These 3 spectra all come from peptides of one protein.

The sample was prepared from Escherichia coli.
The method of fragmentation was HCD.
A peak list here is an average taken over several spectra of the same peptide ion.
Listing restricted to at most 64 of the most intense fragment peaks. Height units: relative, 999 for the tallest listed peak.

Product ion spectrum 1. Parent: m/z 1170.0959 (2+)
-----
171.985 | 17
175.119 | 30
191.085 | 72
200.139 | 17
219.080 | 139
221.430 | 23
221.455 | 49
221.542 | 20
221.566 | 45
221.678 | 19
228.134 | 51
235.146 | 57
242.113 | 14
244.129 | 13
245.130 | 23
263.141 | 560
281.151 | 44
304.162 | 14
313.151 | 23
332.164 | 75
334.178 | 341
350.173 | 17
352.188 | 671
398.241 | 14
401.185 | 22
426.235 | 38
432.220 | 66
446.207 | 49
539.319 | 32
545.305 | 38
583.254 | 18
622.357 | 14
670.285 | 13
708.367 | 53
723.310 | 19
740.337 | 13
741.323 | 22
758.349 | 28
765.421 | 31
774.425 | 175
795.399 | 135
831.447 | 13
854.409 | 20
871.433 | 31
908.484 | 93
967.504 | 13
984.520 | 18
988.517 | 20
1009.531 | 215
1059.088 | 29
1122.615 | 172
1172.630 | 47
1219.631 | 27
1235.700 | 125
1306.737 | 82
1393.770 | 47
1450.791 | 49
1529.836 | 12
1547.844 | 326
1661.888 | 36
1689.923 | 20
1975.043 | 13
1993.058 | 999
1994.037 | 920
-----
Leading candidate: ACRSM(+15.99)LNPGSALLTLSYLGAER - 0.99
Fragment ions:
y1 175.119
y2 304.162
y4 432.220
y5 545.305
y6 708.367
y7 795.399
y8 908.484
y9 1009.531
y10 1122.615
y11 1235.700
y12 1306.737
y13 1393.770
y14 1450.791
y15 1547.844
y15(2+) 774.425
y16 1661.888
y16(2+) 831.447
y15-H2O 1529.836
y15-H2O(2+) 765.421
int PGS 242.113
int PGSA 313.151
int YLG 334.178
int PGSAL 426.235
int PGSALL 539.319

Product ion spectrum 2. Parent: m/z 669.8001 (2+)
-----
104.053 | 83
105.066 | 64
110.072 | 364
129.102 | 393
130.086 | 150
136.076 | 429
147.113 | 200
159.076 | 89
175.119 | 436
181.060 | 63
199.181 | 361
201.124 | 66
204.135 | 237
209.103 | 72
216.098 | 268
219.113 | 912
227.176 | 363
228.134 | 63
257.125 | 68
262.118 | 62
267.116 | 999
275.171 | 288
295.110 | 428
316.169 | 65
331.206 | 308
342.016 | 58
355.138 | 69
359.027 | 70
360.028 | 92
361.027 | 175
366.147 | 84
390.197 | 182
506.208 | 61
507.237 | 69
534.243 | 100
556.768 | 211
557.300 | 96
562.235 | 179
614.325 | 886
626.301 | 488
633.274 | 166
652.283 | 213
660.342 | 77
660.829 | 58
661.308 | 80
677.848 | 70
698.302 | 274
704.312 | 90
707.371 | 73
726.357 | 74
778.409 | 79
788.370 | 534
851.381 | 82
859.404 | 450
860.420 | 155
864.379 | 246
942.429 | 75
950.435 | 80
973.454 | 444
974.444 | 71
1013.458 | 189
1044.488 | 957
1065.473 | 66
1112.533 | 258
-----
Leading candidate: YMANAM(+43.01)GPEGVR - 0.99
Fragment ions:
y1 175.119
y3 331.206
y5 557.300
y6 614.325
y7 788.370
y8 859.404
y9 973.454
y10 1044.488
b2 295.110
b3 366.147
a2 267.116
int ANA 257.125
imm(M) 104.053
imm(Y) 136.076
y8 iso1 860.420
y9 iso1 974.444

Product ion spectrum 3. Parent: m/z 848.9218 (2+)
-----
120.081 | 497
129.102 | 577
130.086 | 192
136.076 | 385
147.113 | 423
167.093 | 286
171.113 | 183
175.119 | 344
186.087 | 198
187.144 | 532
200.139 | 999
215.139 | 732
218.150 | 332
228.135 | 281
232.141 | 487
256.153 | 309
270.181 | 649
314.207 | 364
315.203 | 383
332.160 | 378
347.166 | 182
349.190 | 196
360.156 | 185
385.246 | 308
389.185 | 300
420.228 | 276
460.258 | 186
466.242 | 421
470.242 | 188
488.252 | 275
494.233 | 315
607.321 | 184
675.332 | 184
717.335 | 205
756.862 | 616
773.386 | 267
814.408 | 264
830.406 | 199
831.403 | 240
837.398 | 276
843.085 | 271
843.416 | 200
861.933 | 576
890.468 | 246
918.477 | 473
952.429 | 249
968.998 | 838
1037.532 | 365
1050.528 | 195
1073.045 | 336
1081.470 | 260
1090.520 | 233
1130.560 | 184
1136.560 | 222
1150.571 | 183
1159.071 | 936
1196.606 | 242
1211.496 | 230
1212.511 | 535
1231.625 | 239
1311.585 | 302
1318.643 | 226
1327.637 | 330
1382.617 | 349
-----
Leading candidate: IAH(+57.02)DISSYSFVAMAK - 0.90 / (+57.02)-IAHDISSYSFVAMAK - 0.05
Fragment ions (top candidate):
y1 147.113
y2 218.150
y3 349.190
y4 420.228
y10 1090.520
y12 1318.643
y13(2+) 756.862
b4 494.233
b5 607.321
y1-H2O 129.102
y1-NH3 130.086
y2-H2O 200.139
y3-NH3 332.160
a4 466.242
imm(F) 120.081
imm(Y) 136.076

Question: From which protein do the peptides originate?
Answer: Enoyl-[acyl-carrier-protein] reductase [NADH] FabI (fabI, P0AEK4).

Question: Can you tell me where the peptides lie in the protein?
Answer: IAHDISSYSFVAMAK (115-129), ACRSMLNPGSALLTLSYLGAER (130-151), YMANAMGPEGVR (172-183).

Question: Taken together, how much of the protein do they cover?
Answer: 19% coverage, from 49 of 262 residues.